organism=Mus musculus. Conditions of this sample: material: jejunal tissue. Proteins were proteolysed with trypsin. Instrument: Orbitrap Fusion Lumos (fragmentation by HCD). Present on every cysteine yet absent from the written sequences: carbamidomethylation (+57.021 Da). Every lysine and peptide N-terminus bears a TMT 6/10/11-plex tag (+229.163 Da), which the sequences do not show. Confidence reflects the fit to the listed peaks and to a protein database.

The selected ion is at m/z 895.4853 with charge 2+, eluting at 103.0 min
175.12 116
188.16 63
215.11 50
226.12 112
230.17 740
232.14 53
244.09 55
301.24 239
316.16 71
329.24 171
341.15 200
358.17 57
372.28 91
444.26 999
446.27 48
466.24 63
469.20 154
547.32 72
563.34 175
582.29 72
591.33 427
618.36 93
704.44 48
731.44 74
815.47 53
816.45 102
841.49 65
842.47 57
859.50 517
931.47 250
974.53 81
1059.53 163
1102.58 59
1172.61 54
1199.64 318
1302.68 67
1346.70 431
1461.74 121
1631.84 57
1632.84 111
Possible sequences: {"VDFPQDQLATLTGR": "near certain"}
Elemental formula: C76[13C]4H129N20[15N]O25 | Calculated monoisotopic mass: 1788.9573 Da | Mass error: -0.7 ppm | Explained intensity: 91% | Bond coverage: 12 of 13 | From protein: Malate dehydrogenase, mitochondrial (Mdh2, P08249) | Residues: 216-229 | Observed mass: 1788.956 Da | Stretches of unproven order: L11-T12
Fragment assignments:
175.12 116 y1
188.16 63 unassigned
215.11 50 y2-NH3
226.12 112 int(PQ)
230.17 740 cleaved tag
232.14 53 y2
244.09 55 int(QD)
301.24 239 a1
316.16 71 y3-NH3
329.24 171 b1
341.15 200 int(PQD)
358.17 57 unassigned
372.28 91 unassigned
444.26 999 b2
446.27 48 y4
466.24 63 unassigned
469.20 154 int(PQDQ)
547.32 72 y5
563.34 175 a3
582.29 72 int(PQDQL)
591.33 427 b3
618.36 93 y6
704.44 48 unassigned
731.44 74 y7
815.47 53 unassigned
816.45 102 b5
841.49 65 y8-H2O
842.47 57 y8-NH3
859.50 517 y8
931.47 250 b6
974.53 81 y9
1059.53 163 b7
1102.58 59 y10
1172.61 54 b8
1199.64 318 y11
1302.68 67 unassigned
1346.70 431 y12
1461.74 121 y13
1631.84 57 unassigned
1632.84 111 unassigned